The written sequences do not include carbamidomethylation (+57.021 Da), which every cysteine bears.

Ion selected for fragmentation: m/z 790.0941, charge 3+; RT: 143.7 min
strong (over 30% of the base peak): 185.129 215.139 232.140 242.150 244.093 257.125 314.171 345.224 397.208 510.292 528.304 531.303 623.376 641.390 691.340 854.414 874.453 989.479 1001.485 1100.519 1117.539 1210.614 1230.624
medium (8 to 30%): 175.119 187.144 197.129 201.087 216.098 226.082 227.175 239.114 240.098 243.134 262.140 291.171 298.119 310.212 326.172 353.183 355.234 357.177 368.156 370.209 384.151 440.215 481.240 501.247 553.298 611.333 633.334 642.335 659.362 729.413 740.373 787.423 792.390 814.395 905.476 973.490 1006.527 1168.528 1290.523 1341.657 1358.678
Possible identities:
1) IAEITLLQQQLQDSQQWLGR, 0.99
Chemical formula: C104H170N30O33
Theoretical neutral mass: 2367.2547 Da
Error: +2.5 ppm
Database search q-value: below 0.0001
Protein match: Intersectin-1 (itsn1, A0A8C4GZX9)
Position in protein: 517-536
Neutral mass: 2367.260 Da
Order not fixed by the main ion series: I1-A2, I4-T5, L7-Q9
What each peak is: 175.119: y1 +R, 232.140: y2 +G, 345.224: y3 +L, 531.303: y4 +W, 659.362: y5 +Q, 787.423: y6 +Q, 874.453: y7 +S, 989.479: y8 +D, 1117.539: y9 +Q, 1230.624: y10 +L, 1358.678: y11 +Q, 185.129: b2 +IA, 314.171: b3 +E, 528.304: b5 +IT, 641.390: b6 +L, 642.335: y5-NH3, 1100.519: y9-NH3, 1341.657: y11-NH3, 510.292: b5-H2O, 623.376: b6-H2O, 187.144: int. IT-CO, 197.129: int. IT-H2O, 201.087: int. AE, 215.139: int. IT, 216.098: int. SQ, 227.175: int. LL, 242.150: int. LQ, 243.134: int. EI, 244.093: int. QD, 257.125: int. QQ, 355.234: int. LLQ, 357.177: int. LQD, 370.209: int. LQQ

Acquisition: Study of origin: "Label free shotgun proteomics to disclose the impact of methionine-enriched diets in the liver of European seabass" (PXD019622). Organism(s): Dicentrarchus labrax. Sample details: material: liver; time: 85 days of feeding. Enzyme used for proteolysis: trypsin. Measurements were performed with Q Exactive as the instrument.